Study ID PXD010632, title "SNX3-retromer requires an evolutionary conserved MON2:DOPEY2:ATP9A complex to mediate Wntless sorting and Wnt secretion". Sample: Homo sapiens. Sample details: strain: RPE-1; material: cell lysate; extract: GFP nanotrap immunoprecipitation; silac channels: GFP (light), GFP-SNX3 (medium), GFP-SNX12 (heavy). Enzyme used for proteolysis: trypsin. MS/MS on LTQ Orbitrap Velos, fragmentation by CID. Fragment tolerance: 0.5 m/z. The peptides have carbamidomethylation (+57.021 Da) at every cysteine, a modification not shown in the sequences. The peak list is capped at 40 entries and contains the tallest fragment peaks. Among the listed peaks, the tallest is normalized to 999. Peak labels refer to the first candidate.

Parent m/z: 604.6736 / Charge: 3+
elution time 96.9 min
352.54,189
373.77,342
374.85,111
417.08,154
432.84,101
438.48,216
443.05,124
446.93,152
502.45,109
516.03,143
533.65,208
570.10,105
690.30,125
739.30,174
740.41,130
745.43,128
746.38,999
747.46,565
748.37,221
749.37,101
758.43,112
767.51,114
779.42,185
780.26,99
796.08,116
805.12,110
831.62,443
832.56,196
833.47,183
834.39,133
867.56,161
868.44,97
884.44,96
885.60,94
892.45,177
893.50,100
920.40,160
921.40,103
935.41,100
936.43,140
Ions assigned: 373.77 (y6²⁺); 446.93 (b8²⁺); 533.65 (b10²⁺); 746.38 (y6); 747.46 (y6 13C); 758.43 (b14-H2O²⁺); 767.51 (b14²⁺); 779.42 (b7); 780.26 (b7 13C); 831.62 (b15²⁺); 892.45 (b8); 893.50 (b8 13C); 920.40 (y8); 921.40 (y8 13C)
Likeliest peptide: ANIVHLMLSSPEQIQK[+4.0251] (confidence 80%)
Precursor neutral mass: 1810.999 Da